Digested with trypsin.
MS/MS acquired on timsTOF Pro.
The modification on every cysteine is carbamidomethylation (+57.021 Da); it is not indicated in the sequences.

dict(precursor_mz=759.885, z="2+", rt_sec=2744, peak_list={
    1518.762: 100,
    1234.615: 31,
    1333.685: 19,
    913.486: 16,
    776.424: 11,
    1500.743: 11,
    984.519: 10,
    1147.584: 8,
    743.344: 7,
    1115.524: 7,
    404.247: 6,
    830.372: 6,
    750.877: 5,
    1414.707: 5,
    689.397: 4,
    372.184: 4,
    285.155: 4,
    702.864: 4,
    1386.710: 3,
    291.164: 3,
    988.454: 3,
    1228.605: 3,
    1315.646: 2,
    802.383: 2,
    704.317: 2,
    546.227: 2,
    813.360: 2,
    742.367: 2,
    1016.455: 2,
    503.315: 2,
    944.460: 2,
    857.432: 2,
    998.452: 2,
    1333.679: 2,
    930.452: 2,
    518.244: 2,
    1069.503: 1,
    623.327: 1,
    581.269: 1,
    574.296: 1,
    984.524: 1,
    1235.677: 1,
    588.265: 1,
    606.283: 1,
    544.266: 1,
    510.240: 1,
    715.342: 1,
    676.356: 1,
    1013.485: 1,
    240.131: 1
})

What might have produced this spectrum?
NAVSYAHSWVLSGK
Chance of being right: 99%
Next best: none

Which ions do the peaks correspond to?
- y3 +SGK, 291.16
- y4 +L, 404.25
- y5 +V, 503.32
- y6 +W, 689.40
- y7 +S, 776.42
- y8 +H, 913.49
- y9 +A, 984.52
- y10 +Y, 1147.58
- y10^2+, 574.30
- y11 +S, 1234.62
- y12 +V, 1333.69
- y13^2+ +A, 702.86
- b3 +NAV, 285.16
- b4 +S, 372.18
- b6 +YA, 606.28
- b7 +H, 743.34
- b8 +S, 830.37
- b9 +W, 1016.46
- b10 +V, 1115.52
- b11 +L, 1228.61
- b12 +S, 1315.65
- y13-H2O, 1386.71
- b8-NH3, 813.36
- b9-H2O, 998.45
- a8, 802.38
- a9, 988.45
- parent-H2O^2+, 750.88
- parent, 1518.76
- internal HSWV, 510.24

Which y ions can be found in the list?
y3, y4, y5, y6, y7, y8, y9, y10, y11, y12 and y13.

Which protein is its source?
Vitellogenin-2-like (LOC116055329, A0A8D0ADA5, Sander lucioperca), residues 1597 to 1610; it is shared, with other genes numbering 6.

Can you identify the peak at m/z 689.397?
The ion at m/z 689.397 is y6, corresponding to the last 6 residues (WVLSGK), charge 1+.